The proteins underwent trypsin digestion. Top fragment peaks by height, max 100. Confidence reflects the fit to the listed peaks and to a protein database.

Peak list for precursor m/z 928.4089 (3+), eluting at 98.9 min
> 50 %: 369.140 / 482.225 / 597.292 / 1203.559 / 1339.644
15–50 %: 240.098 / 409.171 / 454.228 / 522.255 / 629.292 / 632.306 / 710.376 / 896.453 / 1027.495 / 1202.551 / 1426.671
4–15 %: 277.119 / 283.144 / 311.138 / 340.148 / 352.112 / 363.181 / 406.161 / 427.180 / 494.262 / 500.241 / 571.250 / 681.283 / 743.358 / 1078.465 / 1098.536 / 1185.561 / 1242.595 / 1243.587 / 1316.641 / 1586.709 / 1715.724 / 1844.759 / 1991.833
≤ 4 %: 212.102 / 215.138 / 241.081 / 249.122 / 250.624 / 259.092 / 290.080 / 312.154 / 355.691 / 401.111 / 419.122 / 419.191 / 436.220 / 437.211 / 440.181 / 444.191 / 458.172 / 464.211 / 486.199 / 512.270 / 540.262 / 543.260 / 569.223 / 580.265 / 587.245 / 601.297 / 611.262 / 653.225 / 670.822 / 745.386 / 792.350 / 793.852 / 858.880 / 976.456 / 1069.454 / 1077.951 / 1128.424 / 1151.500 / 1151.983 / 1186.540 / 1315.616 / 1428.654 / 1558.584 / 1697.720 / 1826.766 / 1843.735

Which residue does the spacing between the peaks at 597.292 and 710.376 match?
For a gap of 113.084, the match is leucine or isoleucine (L/I), with residue mass 113.084.

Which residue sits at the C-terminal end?
Arginine, R.

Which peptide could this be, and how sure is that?
(-17.03)-QQELFYFEEC(+57.02)SPGSAMWLPHGMR (almost certain)

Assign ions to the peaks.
{"y3 +GMR": 363.181, "y4 +H": 500.241, "y4(2+)": 250.624, "y5 +P": 597.292, "y6 +L": 710.376, "y6(2+)": 355.691, "y7 +W": 896.453, "y8 +M": 1027.495, "y9 +A": 1098.536, "y10 +S": 1185.561, "y11 +G": 1242.595, "y12 +P": 1339.644, "y13 +S": 1426.671, "y14 +C(+57.02)": 1586.709, "y14(2+)": 793.852, "y15 +E": 1715.724, "y16 +E": 1844.759, "y17 +F": 1991.833, "y18(2+) +Y": 1077.951, "y19(2+) +F": 1151.500, "b2 +(-17.03)-QQ": 240.098, "b3 +E": 369.140, "b4 +L": 482.225, "b5 +F": 629.292, "b6 +Y": 792.350, "y5-17": 580.265, "y15-18": 1697.720, "y16-18": 1826.766, "y18-17(2+)": 1069.454, "b3-17": 352.112, "b4-18": 464.211, "a2": 212.102, "a4": 454.228, "a5": 601.297, "EE-18 internal": 241.081, "FE-28 internal": 249.122, "EE internal": 259.092, "FE internal": 277.119, "FY-28 internal": 283.144, "EC(+57.02) internal": 290.080, "FY internal": 311.138, "EEC(+57.02)-18 internal": 401.111, "FEE internal": 406.161, "EEC(+57.02) internal": 419.122, "YFE internal": 440.181, "PGSAM internal": 444.191, "YFEE internal": 569.223, "FYFE internal": 587.245}